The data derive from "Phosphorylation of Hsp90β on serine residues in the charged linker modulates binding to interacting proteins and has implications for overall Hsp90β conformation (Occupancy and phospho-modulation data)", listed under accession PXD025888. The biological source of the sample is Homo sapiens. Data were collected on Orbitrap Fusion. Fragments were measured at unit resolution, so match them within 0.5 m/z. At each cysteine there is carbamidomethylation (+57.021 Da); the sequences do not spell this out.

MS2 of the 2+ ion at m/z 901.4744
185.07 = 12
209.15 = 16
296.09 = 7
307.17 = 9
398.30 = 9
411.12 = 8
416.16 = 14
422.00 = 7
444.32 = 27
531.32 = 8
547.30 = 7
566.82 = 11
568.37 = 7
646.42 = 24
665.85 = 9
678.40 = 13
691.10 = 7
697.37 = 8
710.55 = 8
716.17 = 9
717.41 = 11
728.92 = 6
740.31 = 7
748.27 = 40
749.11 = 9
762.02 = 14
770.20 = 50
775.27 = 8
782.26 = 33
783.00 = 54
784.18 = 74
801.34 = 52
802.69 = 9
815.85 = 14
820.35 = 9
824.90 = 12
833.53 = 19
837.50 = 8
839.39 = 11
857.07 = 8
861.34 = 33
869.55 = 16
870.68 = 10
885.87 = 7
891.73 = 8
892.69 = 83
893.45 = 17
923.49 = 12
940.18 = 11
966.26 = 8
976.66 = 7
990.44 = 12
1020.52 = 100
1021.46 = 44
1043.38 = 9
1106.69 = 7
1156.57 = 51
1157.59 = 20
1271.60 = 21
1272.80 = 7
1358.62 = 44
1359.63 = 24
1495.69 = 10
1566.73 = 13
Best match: K(+8)VAHSDK(+8)PGSTSTASFR(+10)
Confidence: high, 99%
PTMs: a heavy SILAC label on K1, a heavy SILAC label on K7 and a heavy SILAC label on R17
Elemental formula: C57[13C]18H122N16[15N]8O26
Calculated monoisotopic mass: 1800.9329 Da
Explained intensity: 56%
Organism: Homo sapiens
Measured neutral mass: 1800.934 Da
Residues the ladder does not order: G9-T11, S12-F16
Assigned peaks:
1020.52,y10
892.69,precursor-H2O++
784.18,y15++
1156.57,y11
1358.62,y13
1021.46,y10 iso1
748.27,y14++
782.26,b7
444.32,b4
1359.63,y13 iso1
646.42,b6
1271.60,y12
1157.59,y11 iso1
833.53,y16++
678.40,y6
1566.73,y15
185.07,y1
923.49,y9
1495.69,y14
307.17,b3
531.32,b5
1272.80,y12 iso1
1106.69,b11-H2O